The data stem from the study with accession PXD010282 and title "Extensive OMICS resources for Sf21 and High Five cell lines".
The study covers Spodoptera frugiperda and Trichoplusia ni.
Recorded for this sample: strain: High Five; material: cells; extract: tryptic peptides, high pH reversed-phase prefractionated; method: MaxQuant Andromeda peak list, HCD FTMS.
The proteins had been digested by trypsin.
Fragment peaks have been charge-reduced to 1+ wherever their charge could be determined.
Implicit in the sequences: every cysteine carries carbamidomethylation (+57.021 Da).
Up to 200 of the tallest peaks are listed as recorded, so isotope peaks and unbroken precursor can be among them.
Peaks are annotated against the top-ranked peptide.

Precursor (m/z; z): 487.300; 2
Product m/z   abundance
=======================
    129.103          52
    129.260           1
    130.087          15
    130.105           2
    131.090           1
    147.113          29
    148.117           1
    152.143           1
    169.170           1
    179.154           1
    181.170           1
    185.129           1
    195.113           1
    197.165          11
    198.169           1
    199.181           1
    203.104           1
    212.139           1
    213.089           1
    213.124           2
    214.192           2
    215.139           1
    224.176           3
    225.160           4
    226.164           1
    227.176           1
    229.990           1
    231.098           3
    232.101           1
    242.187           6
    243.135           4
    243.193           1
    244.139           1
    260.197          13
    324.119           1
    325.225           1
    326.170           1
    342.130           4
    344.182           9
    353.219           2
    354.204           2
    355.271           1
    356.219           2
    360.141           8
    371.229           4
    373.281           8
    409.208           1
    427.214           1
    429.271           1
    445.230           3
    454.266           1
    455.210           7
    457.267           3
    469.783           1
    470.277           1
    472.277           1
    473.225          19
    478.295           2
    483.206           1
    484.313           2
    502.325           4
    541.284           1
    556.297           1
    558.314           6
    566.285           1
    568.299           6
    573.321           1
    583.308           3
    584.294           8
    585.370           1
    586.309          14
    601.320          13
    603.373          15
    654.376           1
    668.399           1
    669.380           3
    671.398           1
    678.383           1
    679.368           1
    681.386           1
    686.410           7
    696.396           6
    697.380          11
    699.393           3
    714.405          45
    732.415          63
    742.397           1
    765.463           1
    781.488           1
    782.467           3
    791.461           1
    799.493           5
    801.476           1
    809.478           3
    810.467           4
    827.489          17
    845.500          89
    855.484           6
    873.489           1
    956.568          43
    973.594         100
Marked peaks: prec+ at 973.59, y7+ at 845.50, y6+ at 732.42, y1-H2O+ at 129.10, b6+ at 714.41, y1+ at 147.11, int(LETE) at 473.23, b7+ at 827.49, y5+ at 603.37, y1-NH3+ at 130.09, b5+ at 601.32, y2+ at 260.20, b6-NH3+ at 697.38, int(LET) at 344.18, int(ETE) at 360.14, b5-NH3+ at 584.29, y3+ at 373.28, a6+ at 686.41, b2+ at 242.19, b6-H2O+ at 696.40, a7+ at 799.49, b2-NH3+ at 225.16, y4+ at 502.33, b3+ at 371.23, int(ETE-H2O) at 342.13, b7-NH3+ at 810.47, int(LE) at 243.14, int(TELI) at 457.27, b2-H2O+ at 224.18, int(ET) at 231.10, b5-H2O+ at 583.31, b7-H2O+ at 809.48, b3-H2O+ at 353.22, b3-NH3+ at 354.20, prec-H2O++ at 478.30, y1-H2O+ iso1 at 130.11, y4-H2O+ at 484.31, a2+ at 214.19, int(ELI) at 356.22, y1+ iso1 at 148.12, b4+ at 472.28, int(LET-H2O) at 326.17, b4-H2O+ at 454.27, int(LI-CO) at 199.18, a5+ at 573.32, int(ET-H2O) at 213.09, int(LE-CO) at 215.14, int(LI) at 227.18, y1-NH3+ iso1 at 131.09, y3-H2O+ at 355.27, b2-NH3+ iso1 at 226.16, int(ET-CO) at 203.10, b2+ iso1 at 243.19, int(LE) iso1 at 244.14, int(ET) iso1 at 232.10
Possible identities: {"KLETELIK": "99%"}
Modified residues: none
Formula: C44H80N10O14
Theoretical neutral mass: 972.5855 Da
Neutral mass: 972.585 Da
Residues whose order the peaks leave open: none